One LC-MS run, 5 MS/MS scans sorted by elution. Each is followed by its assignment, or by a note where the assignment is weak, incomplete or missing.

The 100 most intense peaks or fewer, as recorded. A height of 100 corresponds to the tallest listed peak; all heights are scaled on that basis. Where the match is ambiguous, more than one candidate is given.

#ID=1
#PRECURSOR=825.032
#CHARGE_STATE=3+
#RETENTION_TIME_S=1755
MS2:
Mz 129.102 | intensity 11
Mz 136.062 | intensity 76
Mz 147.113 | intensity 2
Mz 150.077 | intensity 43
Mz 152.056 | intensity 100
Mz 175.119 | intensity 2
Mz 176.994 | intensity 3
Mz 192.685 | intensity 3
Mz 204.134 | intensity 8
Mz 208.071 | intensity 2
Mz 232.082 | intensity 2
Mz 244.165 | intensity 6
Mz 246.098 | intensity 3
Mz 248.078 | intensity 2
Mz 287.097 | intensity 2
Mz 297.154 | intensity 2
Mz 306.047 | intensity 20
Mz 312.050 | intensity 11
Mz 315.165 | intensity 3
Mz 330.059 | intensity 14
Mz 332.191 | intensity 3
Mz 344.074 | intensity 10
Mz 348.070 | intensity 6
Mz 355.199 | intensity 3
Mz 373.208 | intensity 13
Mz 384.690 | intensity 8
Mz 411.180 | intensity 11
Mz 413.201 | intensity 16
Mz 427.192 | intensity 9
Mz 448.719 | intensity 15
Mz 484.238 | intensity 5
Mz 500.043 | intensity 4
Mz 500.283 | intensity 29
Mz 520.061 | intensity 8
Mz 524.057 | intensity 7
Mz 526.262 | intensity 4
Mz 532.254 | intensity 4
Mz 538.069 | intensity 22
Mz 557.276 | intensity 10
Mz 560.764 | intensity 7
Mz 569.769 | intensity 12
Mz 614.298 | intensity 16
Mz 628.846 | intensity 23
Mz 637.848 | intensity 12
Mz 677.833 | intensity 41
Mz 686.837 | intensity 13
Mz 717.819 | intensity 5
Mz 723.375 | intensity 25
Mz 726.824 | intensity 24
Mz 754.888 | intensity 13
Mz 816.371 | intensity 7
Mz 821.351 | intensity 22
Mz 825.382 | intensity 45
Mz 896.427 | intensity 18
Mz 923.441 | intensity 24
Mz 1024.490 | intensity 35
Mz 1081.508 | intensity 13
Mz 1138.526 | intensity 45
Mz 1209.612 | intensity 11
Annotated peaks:
mz,ion
129.102,y1-H2O
147.113,y1
204.134,y2
287.097,int(GGGD)
297.154,int(PAQ)
315.165,y3-NH3
332.191,y3
384.690,b10(2+)
411.180,y8(2+)
413.201,b11(2+)
448.719,b12(2+)
484.238,b13(2+)
500.283,y5
532.254,b15-H2O(2+)
557.276,b7
560.764,b16-H2O(2+)
569.769,b16(2+)
614.298,b8
723.375,y8-H3PO4
821.351,y8
896.427,b12
1024.490,b14
1081.508,b15
1138.526,b16
Candidates:
  RSAGGGAGPGGAAGGGVGGGDEPGS[Phospho]PAQGK (90%)
Mods: phosphorylation on S25 | Theoretical neutral mass: 2472.0779 Da | Explained intensity: 35% | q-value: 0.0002 | Protein's organism: Homo sapiens

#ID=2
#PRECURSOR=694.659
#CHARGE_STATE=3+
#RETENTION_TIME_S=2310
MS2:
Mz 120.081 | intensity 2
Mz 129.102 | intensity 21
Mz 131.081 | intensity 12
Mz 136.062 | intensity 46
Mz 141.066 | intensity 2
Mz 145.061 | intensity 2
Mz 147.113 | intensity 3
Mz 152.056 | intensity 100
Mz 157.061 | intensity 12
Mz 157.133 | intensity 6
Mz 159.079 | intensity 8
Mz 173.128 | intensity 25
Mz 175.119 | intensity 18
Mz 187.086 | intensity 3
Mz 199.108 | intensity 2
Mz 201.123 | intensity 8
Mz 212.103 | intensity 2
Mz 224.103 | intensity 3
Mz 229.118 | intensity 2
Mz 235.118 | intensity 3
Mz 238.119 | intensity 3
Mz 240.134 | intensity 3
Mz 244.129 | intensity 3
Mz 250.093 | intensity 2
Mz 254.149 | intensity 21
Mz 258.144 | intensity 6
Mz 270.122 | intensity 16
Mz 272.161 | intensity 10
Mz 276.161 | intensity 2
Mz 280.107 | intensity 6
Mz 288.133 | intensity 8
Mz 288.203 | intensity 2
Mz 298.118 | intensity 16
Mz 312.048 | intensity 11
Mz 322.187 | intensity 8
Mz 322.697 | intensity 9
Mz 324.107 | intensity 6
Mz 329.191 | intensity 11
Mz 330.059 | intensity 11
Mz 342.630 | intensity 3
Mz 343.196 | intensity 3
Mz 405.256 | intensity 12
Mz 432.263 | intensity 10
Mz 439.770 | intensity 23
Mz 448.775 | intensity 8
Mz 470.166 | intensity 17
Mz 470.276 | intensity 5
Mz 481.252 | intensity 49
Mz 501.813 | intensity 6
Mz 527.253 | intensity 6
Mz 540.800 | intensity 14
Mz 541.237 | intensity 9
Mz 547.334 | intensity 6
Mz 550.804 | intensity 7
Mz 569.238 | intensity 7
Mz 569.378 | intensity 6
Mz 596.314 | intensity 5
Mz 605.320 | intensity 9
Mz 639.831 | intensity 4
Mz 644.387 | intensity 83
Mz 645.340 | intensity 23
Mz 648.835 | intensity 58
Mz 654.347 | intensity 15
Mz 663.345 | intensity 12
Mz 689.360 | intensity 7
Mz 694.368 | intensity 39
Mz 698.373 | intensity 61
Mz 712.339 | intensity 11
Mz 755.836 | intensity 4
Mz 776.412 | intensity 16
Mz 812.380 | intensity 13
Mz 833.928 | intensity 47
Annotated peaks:
mz,ion
120.081,imm. F
131.081,a2
141.066,b2-H2O
175.119,y1
254.149,b3-H2O
272.161,b3
322.697,y5(2+)
343.196,b4
470.276,int(PPFK)
547.334,y4
644.387,y5
663.345,y13-H3PO4(2+)
712.339,y13(2+)
Candidates:
  ASIANSDGPTAGSQT[Phospho]PPFKR (65%)
  ASIANSDGPTAGS[Phospho]QTPPFKR (20%)
  ASIANSDGPT[Phospho]AGSQTPPFKR (5%)
Protein's organism: Homo sapiens

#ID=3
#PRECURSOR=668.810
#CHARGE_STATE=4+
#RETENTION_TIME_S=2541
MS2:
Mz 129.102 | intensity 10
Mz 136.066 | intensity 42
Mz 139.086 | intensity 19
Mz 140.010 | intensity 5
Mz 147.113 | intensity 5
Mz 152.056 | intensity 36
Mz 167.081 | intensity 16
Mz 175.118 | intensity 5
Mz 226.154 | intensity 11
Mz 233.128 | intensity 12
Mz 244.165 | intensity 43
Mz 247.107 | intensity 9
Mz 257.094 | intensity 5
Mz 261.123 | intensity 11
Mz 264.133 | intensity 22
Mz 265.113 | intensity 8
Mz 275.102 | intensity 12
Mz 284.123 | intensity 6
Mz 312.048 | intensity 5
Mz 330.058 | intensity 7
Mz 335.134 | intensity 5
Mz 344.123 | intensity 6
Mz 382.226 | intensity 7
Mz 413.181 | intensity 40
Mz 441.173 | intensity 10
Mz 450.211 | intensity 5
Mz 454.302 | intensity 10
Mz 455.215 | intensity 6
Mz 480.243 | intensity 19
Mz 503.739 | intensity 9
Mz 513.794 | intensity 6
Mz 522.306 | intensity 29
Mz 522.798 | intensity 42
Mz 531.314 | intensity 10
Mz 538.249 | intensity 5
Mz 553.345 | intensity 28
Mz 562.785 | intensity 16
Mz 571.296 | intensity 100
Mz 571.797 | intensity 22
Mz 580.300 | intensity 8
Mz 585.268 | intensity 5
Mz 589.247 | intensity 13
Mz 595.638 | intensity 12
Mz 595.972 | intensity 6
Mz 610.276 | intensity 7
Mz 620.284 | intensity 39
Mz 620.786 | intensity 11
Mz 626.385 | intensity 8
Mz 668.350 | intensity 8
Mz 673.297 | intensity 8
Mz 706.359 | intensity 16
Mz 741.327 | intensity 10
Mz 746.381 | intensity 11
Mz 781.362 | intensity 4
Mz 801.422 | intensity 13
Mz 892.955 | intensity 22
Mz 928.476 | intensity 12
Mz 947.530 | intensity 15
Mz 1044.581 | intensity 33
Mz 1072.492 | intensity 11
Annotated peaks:
mz,ion
129.102,y1-H2O
147.113,y1
226.154,y2-H2O
244.165,y2
275.102,b2-H2O
382.226,y7(2+)
450.211,int(PSHQ)
454.302,y4
513.794,y10-H2O(2+)
522.798,y10(2+)
595.638,y16(3+)
595.972,y16(3+) iso1
626.385,y6
741.327,int(PSHQQY)
892.955,y16(2+)
928.476,y17(2+)
947.530,y9
1044.581,y10
Candidates:
  EYS[Phospho]PPYAPSHQQYPPSHATPLPK (50%)
  EYSPPY[Phospho]APSHQQYPPSHATPLPK (35%)
  EY[Phospho]SPPYAPSHQQYPPSHATPLPK (5%)
Protein's organism: Homo sapiens

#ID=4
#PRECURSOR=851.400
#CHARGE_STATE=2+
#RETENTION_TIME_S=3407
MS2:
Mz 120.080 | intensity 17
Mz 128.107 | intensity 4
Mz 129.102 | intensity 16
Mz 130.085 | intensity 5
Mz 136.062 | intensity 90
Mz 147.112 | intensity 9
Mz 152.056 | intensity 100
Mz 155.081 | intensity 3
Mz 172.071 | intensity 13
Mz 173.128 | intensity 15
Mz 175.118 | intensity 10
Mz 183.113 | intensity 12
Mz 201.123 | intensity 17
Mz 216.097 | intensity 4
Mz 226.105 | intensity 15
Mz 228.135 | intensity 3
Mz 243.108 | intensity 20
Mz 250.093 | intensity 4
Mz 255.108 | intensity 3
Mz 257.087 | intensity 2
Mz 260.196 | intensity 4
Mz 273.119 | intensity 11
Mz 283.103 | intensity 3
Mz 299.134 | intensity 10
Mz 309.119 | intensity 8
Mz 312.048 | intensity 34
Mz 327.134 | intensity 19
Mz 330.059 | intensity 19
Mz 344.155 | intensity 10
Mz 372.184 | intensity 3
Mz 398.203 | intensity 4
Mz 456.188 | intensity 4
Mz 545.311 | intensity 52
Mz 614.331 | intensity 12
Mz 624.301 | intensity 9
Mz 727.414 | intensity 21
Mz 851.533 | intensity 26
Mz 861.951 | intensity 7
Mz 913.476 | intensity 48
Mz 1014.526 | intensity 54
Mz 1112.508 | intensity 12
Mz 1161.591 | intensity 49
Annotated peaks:
mz,ion
120.080,imm. F
129.102,y1-H2O
130.085,y1-NH3
147.112,y1
155.081,int(PG)
172.071,int(NG)
173.128,a2
183.113,b2-H2O
201.123,b2
216.097,int(TN)
243.108,int(NGA)
255.108,int(TNG-H2O)
260.196,y2
273.119,int(TNG)
344.155,int(TNGA)
372.184,b4
545.311,y5
614.331,y6-H3PO4
727.414,y7-H3PO4
913.476,y9-H3PO4
1014.526,y10-H3PO4
1112.508,y10
1161.591,y11-H3PO4
Candidates:
  VTNGAFTGEIS[Phospho]PGMIK (99%)
Mods: phosphorylation on S11 | Theoretical neutral mass: 1700.7845 Da | Explained intensity: 52% | Protein's organism: Homo sapiens

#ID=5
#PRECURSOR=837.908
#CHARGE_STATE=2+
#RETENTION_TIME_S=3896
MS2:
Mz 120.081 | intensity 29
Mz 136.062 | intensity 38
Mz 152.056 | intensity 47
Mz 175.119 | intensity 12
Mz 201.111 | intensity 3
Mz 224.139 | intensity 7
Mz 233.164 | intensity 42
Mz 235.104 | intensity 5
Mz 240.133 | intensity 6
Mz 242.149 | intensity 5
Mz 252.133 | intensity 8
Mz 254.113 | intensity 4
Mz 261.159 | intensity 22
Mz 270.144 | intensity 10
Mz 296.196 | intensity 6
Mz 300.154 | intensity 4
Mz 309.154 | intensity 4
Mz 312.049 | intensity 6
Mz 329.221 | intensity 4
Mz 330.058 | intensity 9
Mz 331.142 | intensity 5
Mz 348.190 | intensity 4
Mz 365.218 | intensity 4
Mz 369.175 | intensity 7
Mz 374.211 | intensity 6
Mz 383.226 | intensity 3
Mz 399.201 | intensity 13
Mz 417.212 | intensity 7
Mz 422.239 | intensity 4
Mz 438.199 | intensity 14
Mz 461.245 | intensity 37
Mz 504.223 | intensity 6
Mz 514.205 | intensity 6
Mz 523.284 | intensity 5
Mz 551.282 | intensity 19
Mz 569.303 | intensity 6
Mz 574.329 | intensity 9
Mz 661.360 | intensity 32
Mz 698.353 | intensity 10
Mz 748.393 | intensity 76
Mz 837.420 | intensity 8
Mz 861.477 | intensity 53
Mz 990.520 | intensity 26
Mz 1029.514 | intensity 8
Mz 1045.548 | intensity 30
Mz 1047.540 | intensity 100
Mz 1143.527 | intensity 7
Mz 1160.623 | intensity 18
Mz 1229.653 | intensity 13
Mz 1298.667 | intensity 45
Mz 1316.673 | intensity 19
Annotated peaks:
mz,ion
120.081,imm. F
175.119,y1
233.164,a2
261.159,b2
300.154,int(LGE)
348.190,b3
374.211,y3
417.212,b4-H3PO4
422.239,y8-H2O(2+)
461.245,y4
574.329,y5
661.360,y6
748.393,y7
861.477,y8
990.520,y9
1047.540,y10
1160.623,y11
1229.653,y12-H3PO4
1316.673,y13-H3PO4
Candidates:
  LFSS[Phospho]LGELSSISAQR (98%)
Mods: phosphorylation on S4 | Theoretical neutral mass: 1673.8026 Da | Explained intensity: 59% | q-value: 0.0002 | Protein's organism: Homo sapiens

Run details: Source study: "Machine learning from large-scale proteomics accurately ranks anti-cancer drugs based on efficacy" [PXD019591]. The sample comes from Homo sapiens. Conditions of this sample: material: cancer cell line. The digesting enzyme was trypsin. Data were collected on Q Exactive Plus.